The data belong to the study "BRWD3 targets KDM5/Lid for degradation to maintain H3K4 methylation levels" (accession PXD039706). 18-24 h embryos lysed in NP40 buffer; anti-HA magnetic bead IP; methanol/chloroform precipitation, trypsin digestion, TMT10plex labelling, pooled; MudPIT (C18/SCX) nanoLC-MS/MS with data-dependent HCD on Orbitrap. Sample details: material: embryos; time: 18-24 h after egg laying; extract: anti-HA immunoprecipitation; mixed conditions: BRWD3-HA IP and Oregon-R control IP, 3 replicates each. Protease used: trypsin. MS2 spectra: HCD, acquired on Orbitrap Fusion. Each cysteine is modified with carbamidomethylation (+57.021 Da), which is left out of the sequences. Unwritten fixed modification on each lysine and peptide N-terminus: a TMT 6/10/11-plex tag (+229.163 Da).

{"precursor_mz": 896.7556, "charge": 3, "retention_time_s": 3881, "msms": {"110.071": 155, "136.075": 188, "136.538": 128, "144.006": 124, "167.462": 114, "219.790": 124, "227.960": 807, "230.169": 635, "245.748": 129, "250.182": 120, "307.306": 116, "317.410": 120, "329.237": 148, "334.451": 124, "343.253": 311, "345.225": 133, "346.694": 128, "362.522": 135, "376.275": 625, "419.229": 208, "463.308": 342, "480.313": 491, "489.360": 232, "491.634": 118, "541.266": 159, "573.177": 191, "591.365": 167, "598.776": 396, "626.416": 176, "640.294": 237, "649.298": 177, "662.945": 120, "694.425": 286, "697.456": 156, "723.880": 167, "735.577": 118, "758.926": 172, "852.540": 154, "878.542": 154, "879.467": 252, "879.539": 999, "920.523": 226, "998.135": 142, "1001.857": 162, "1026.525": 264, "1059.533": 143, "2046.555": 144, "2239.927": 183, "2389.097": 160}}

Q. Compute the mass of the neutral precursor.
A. A neutral mass of 2687.245 Da follows from (m/z − 1.00728) × 3.

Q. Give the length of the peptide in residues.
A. Its length is 18 residues.

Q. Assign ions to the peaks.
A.
110.071	imm H
136.075	imm Y
230.169	tag ion
343.253	b1
376.275	y1
419.229	b5^2
463.308	y2
480.313	b2
541.266	b7^2
591.365	y3
598.776	b8^2
640.294	b9-18^2
649.298	b9^2
879.467	y5
1026.525	y6

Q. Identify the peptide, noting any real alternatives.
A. IHPMEEDDTAMYFCQQSK
Certainty: 99%
Close rivals: nothing close

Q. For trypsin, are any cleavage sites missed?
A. Zero.

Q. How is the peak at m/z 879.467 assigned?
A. The ion at m/z 879.467 is y5, corresponding to the last 5 residues (CQQSK), charge 1+.

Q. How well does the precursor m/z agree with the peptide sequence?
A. +0.5 ppm, based on a calculated m/z of 896.7551.

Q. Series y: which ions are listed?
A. y1, y2, y3, y5 and y6.